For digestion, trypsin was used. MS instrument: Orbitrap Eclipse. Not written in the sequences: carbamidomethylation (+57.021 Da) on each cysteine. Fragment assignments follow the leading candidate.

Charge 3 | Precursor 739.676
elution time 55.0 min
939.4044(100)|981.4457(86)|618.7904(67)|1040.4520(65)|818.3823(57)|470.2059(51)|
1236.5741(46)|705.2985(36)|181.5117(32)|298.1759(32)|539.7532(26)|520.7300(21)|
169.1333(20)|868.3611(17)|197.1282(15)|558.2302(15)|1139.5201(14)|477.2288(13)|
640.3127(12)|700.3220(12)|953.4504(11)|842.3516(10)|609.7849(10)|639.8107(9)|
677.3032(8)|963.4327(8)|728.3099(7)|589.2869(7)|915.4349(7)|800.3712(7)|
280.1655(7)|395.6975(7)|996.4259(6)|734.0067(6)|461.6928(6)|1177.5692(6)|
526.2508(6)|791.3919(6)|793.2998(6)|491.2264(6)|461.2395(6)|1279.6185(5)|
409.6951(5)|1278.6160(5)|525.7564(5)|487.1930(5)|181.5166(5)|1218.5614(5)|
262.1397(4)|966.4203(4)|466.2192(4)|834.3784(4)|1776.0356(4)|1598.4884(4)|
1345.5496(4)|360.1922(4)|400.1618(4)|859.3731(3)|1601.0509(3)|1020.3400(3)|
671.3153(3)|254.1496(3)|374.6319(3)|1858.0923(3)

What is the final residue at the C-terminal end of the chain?
The residue is lysine (K).

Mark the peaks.
939.4044 -> y8; 981.4457 -> b8; 618.7904 -> y11^2; 1040.4520 -> y9; 818.3823 -> b7; 470.2059 -> y8^2; 1236.5741 -> y11; 705.2985 -> b6; 298.1759 -> int PVT; 539.7532 -> b9^2; 520.7300 -> y9^2; 169.1333 -> int PV-CO; 197.1282 -> int PV; 558.2302 -> b5; 1139.5201 -> y10; 640.3127 -> b11^2 iso1; 700.3220 -> y12^2; 953.4504 -> a8; 842.3516 -> y7; 609.7849 -> y11-H2O^2; 639.8107 -> b11^2; 677.3032 -> a6; 963.4327 -> b8-H2O; 728.3099 -> y6; 589.2869 -> b10^2; 800.3712 -> b7-H2O; 280.1655 -> int PVT-H2O; 734.0067 -> p-NH3^3; 461.6928 -> y8-NH3^2; 1177.5692 -> b10; 526.2508 -> y4; 491.2264 -> b8^2; 461.2395 -> int YPVT; 1279.6185 -> b11 iso1; 409.6951 -> b7^2; 1278.6160 -> b11; 487.1930 -> b4; 1218.5614 -> y11-H2O; 262.1397 -> y2; 360.1922 -> int YPV; 400.1618 -> b3

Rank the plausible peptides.
FDHSAFIYPVTPNSDTYDK
Estimated confidence: confident